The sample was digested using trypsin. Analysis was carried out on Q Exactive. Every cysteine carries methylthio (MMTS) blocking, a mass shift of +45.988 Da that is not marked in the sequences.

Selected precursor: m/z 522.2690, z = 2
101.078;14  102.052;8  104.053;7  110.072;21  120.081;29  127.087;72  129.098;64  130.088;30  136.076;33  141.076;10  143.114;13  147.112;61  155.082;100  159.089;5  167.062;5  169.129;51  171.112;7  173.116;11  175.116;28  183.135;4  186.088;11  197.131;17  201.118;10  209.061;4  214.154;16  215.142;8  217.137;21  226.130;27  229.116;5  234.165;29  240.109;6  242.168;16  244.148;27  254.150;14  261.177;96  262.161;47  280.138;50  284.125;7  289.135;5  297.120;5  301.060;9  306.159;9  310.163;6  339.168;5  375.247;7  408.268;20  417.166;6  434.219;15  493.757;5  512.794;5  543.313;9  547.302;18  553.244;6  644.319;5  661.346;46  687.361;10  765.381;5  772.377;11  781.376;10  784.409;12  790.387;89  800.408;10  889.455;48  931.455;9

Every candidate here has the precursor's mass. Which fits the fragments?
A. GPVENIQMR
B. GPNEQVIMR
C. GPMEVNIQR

GPVENIQMR (A). Looking at matched b and y ions, we get 10 for A, 5 for B and 4 for C.

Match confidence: 99%
Peak identities: immonium M = 104.053 | a2 = 127.087 | b2 = 155.082 | y1 = 175.116 | b3 = 254.150 | y2-NH3 = 289.135 | y2 = 306.159 | y3 = 434.219 | y8^2 = 493.757 | y4 = 547.302 | y5-NH3 = 644.319 | y5 = 661.346 | y6-H2O = 772.377 | y6 = 790.387 | y7 = 889.455